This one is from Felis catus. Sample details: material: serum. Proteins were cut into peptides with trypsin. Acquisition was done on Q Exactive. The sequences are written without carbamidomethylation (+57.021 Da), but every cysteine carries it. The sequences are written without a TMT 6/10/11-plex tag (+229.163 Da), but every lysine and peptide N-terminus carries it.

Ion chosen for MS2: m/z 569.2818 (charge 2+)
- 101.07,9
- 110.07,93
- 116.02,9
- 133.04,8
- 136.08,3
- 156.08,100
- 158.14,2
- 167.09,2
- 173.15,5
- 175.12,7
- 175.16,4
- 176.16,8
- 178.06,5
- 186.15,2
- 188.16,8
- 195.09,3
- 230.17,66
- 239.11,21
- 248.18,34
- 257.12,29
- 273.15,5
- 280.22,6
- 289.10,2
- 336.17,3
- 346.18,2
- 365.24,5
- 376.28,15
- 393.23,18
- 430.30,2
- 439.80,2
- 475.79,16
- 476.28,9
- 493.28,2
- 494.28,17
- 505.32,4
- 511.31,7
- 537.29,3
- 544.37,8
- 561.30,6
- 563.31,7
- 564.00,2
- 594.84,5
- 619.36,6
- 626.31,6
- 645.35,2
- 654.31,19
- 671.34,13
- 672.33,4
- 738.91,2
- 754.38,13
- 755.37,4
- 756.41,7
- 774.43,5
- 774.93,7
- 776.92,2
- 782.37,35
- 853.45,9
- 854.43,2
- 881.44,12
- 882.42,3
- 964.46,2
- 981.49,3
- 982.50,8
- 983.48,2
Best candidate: YTCQVTH
Match confidence: 0.98
Close rivals: none in contention
Modifications: only the fixed ones | Molecular formula: C46[13C]4H77N12[15N]O15S | Monoisotopic mass: 1136.5487 Da | Mass error: +0.3 ppm | Precursor neutral mass: 1136.549 Da | Peptide ends: one end was not made by the enzyme
Assignments: 156.08 [y1], 257.12 [y2], 393.23 [b1], 494.28 [b2], 654.31 [b3], 782.37 [b4], 881.44 [b5], 982.50 [b6], 239.11 [y2-H2O], 365.24 [a1], 626.31 [a3], 754.38 [a4], 853.45 [a5], 289.10 [int(CQ)], 101.07 [Q immonium], 110.07 [H immonium], 133.04 [C(cam) immonium], 136.08 [Y immonium], 230.17 [intact tag]